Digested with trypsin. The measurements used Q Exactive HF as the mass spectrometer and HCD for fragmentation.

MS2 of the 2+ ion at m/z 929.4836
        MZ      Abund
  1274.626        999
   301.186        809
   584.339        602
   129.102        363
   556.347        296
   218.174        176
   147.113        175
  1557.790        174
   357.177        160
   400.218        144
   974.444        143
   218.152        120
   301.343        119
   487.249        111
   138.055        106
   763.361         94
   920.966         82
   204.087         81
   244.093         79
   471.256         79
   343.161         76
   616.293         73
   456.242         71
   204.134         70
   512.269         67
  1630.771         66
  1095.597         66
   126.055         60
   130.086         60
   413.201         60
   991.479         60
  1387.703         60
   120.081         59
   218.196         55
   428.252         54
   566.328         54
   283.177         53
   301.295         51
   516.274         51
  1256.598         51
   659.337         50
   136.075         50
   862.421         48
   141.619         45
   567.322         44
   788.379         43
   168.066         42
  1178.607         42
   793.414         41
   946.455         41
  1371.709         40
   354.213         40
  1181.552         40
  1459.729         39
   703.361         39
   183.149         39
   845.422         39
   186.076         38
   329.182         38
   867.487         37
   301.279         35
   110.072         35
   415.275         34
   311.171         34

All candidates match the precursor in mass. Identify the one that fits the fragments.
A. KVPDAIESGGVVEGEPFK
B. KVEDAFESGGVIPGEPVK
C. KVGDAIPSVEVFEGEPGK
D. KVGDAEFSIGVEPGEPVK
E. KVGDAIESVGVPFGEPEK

It's C: KVGDAIPSVEVFEGEPGK. In terms of matched b and y ions, the counts are 2 for A, 2 for B, 18 for C, 6 for D and 7 for E.

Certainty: secure, 99%
Assigned peaks:
mz,ion
120.081,immonium F
129.102,y1-H2O
130.086,y1-NH3
147.113,y1
204.134,y2
244.093,internal-GDA
283.177,y3-H2O
301.186,y3
343.161,internal-VGDA
357.177,internal-GDAI
400.218,b4
413.201,y4-NH3
471.256,b5
487.249,y5
512.269,internal-PSVEV
556.347,a6
566.328,b6-H2O
584.339,b6
616.293,y6
659.337,internal-PSVEVF
763.361,y7
862.421,y8
867.487,b9
920.966,parent-NH3++
974.444,y9-NH3
991.479,y9
1095.597,b11
1256.598,y12-H2O
1274.626,y12
1371.709,b13
1387.703,y13
1557.790,b15
1630.771,y16